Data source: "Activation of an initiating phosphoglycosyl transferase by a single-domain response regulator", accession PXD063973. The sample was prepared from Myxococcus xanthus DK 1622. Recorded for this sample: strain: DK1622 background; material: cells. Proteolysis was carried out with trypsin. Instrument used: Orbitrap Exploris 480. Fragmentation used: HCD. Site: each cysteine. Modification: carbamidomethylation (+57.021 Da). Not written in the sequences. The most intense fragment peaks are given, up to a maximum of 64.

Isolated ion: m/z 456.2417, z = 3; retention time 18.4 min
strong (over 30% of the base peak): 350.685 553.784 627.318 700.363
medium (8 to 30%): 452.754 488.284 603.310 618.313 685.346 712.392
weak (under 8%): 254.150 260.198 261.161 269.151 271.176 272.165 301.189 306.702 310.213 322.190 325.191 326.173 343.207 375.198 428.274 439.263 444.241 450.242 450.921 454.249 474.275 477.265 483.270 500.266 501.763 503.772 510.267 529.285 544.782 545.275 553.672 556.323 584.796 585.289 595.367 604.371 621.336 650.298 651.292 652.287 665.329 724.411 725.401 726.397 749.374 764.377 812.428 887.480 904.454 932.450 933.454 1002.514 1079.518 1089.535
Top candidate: IFSDYERPAIR, probability 99%
PTMs: none
Chemical formula: C62H95N17O18
Theoretical neutral mass: 1365.7041 Da
Precursor error: -0.6 ppm
Intensity explained: 51%
Bond coverage: 6 of 10
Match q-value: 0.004
Protein match: Transketolase (tkt, Q1CVV7)
Protein positions: 451-461
Protein's organism: Myxococcus xanthus
Peptide ends: one end was not made by the enzyme
Peak labels:
553.784  y(9)^2
627.318  y(10)^2
452.754  y(7)^2
618.313  y(10)-H2O^2
306.702  y(5)^2
510.267  y(8)^2
724.411  y(6)-NH3
261.161  b(2)
439.263  y(4)-NH3
887.480  y(7)-NH3
1079.518  b(9)
271.176  y(2)-NH3
450.242  precursor-H2O^3
545.275  y(9)-NH3^2
595.367  y(5)-NH3
544.782  y(9)-H2O^2
444.241  y(7)-NH3^2
1089.535  y(9)-NH3